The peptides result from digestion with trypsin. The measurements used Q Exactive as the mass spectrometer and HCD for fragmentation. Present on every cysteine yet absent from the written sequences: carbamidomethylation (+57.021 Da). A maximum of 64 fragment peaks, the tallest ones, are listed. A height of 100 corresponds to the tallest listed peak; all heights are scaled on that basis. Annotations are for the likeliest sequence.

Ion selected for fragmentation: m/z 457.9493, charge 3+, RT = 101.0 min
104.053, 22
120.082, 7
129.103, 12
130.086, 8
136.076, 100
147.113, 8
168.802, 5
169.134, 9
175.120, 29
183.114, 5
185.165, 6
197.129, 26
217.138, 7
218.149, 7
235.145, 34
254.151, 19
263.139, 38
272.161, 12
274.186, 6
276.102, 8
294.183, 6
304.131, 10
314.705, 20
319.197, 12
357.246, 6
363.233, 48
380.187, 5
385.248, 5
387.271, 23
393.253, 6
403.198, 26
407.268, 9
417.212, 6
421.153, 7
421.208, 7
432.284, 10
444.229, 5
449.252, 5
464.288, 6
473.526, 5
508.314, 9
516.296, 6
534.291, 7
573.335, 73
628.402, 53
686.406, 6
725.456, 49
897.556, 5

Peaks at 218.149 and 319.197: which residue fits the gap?
Difference 101.048, in line with threonine (T) (residue mass 101.048).

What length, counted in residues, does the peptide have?
It has 13 residues.

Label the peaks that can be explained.
m/z 136.08: imm. Y
m/z 628.40: y(6)
m/z 725.46: y(7)
m/z 363.23: y(7)++
m/z 263.14: b(2)
m/z 235.15: a(2)
m/z 197.13: internal-PV
m/z 314.71: y(6)++
m/z 254.15: internal-ISA-H2O
m/z 272.16: internal-ISA
m/z 129.10: y(1)-H2O
m/z 319.20: y(3)
m/z 432.28: y(4)
m/z 508.31: internal-PPVLT
m/z 407.27: internal-IPPV
m/z 169.13: internal-PV-CO
m/z 147.11: y(1)
m/z 130.09: y(1)-NH3
m/z 218.15: y(2)
m/z 534.29: b(5)
m/z 294.18: internal-PPV

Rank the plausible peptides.
YVISAIPPVLTAK
Reliability: firm, 99%

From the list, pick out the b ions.
b2 and b5.

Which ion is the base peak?
The peak at m/z 136.076 is the ion imm. Y, which here means the immonium ion of tyrosine.

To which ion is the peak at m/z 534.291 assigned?
m/z 534.291, ion b(5), the first 5 residues (YVISA), charge 1+.